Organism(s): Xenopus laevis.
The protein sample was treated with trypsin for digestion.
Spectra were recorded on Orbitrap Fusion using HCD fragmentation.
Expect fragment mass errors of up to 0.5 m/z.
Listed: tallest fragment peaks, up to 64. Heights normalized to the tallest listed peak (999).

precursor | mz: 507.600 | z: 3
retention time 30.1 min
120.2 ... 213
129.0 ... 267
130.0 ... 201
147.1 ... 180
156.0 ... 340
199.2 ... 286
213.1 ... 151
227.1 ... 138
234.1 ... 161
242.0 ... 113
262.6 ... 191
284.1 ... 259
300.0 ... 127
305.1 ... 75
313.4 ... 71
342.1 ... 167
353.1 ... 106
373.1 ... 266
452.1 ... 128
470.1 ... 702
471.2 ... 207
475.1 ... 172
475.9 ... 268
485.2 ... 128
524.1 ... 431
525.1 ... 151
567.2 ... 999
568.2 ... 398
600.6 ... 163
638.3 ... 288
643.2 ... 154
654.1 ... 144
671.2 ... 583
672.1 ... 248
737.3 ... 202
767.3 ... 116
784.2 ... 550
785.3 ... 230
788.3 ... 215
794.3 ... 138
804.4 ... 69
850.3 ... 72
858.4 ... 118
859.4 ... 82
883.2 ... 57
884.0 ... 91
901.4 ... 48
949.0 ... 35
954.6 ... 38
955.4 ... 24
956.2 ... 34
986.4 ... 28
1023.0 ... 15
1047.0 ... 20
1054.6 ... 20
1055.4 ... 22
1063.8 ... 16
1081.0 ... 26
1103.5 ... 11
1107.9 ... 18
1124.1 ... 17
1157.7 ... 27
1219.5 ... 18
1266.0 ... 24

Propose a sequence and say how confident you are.
HSQNGFIVAPPPEK
Match confidence: near certain, 99%
Alternative assignments: none

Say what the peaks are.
[(567.2, "y5"), (470.1, "y4"), (671.2, "b6"), (784.2, "b7"), (524.1, "b5"), (568.2, "y5 iso1"), (638.3, "y6"), (129.0, "y1-H2O"), (373.1, "y3"), (284.1, "y5++"), (672.1, "b6 iso1"), (785.3, "b7 iso1"), (471.2, "y4 iso1"), (737.3, "y7"), (262.6, "b5++"), (147.1, "y1"), (234.1, "b4++"), (643.2, "a6"), (525.1, "b5 iso1"), (654.1, "b6-NH3"), (452.1, "y4-H2O"), (353.1, "b3"), (850.3, "y8"), (883.2, "b8"), (1054.6, "y10")]

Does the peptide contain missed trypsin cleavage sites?
It has none.

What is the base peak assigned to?
The signal at m/z 567.2 is annotated y5: the last 5 residues (PPPEK), charge 1+.

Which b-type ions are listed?
b3, b4, b5, b6, b7 and b8.